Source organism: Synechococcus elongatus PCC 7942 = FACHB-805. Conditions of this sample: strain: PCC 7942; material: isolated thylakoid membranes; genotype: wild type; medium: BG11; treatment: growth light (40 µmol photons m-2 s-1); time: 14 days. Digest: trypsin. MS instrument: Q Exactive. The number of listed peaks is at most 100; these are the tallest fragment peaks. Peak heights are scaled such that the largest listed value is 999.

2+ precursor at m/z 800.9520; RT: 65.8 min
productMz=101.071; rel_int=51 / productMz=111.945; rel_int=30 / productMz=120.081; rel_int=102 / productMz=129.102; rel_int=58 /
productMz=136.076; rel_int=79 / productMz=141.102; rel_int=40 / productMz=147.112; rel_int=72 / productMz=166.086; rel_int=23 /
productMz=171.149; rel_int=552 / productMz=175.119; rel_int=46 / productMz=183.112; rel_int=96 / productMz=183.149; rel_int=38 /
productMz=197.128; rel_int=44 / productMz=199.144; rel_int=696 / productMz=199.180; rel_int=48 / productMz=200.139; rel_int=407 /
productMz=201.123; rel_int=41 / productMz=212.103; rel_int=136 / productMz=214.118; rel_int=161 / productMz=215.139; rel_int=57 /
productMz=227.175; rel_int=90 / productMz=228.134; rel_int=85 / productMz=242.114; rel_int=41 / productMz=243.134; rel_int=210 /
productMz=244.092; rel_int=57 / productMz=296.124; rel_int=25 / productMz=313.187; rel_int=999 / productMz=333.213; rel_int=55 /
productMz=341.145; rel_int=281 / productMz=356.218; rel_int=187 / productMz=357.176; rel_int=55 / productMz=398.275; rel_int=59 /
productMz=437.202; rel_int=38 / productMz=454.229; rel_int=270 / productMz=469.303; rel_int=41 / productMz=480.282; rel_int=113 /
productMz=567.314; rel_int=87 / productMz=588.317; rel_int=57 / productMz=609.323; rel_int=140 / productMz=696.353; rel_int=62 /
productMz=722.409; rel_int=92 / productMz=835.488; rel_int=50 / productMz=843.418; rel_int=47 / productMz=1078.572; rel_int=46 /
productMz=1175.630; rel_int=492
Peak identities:
y1 +K 147.112
y3 +SV 333.213
y4 +F 480.282
y5 +E 609.323
y6 +I 722.409
y7 +L 835.488
y9 +NE 1078.572
y10 +P 1175.630
y10(2+) 588.317
b2 +VV 199.144
b3 +N 313.187
y1-H2O 129.102
a2 171.149
internal-LI-CO 199.180
internal-NI-CO 200.139
internal-PN 212.103
internal-VN 214.118
internal-EL-CO 215.139
internal-LI 227.175
internal-NI 228.134
internal-EL 243.134
internal-NE 244.092
internal-PNE 341.145
internal-ELI 356.218
internal-NEL 357.176
internal-IPNE 454.229
internal-PNELI 567.314
internal-PNELIE 696.353
immonium F 120.081
Peptide: VVNIPNELIEFSVK (confidence 99%)
Modifications: none
Chemical formula: C74H121N17O22
Calculated monoisotopic mass: 1599.8872 Da
Precursor mass error: +1.4 ppm
Explained intensity: 89%
Bond coverage: 10 of 13
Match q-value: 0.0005
Neutral mass: 1599.889 Da